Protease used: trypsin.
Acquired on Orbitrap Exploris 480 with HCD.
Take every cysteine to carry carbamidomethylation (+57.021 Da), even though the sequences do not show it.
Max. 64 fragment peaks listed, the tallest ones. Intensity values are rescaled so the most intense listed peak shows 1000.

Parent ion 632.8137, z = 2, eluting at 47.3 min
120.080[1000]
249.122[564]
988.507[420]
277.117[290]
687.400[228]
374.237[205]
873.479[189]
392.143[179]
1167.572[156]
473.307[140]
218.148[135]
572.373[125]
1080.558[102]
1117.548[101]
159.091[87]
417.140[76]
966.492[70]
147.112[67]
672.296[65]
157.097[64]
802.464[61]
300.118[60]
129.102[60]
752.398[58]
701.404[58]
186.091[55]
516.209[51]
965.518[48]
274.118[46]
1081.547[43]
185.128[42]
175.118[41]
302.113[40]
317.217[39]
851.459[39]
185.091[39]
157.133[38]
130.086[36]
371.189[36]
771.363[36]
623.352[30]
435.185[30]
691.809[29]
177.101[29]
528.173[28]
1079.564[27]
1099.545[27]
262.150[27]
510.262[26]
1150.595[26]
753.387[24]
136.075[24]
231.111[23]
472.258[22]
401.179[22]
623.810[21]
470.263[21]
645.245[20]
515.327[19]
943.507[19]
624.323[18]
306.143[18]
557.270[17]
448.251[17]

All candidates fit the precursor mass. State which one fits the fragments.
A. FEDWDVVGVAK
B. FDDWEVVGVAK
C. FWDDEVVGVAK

Answer: A

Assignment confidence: firm, 99%
Peak labels: immonium F = 120.08 | a2 = 249.12 | y9 = 988.51 | b2 = 277.12 | y7 = 687.40 | y4 = 374.24 | y8 = 873.48 | b3 = 392.14 | y5 = 473.31 | y2 = 218.15 | y6 = 572.37 | y10 = 1117.55 | immonium W = 159.09 | internal DWD = 417.14 | y1 = 147.11 | internal VG = 157.10 | y1-H2O = 129.10 | internal DWDV = 516.21 | internal DW-CO = 274.12 | internal DW = 302.11 | y3 = 317.22 | y1-NH3 = 130.09 | internal DVVG = 371.19 | y10-H2O = 1099.55 | internal WDV = 401.18 | prec-H2O(2+) = 623.81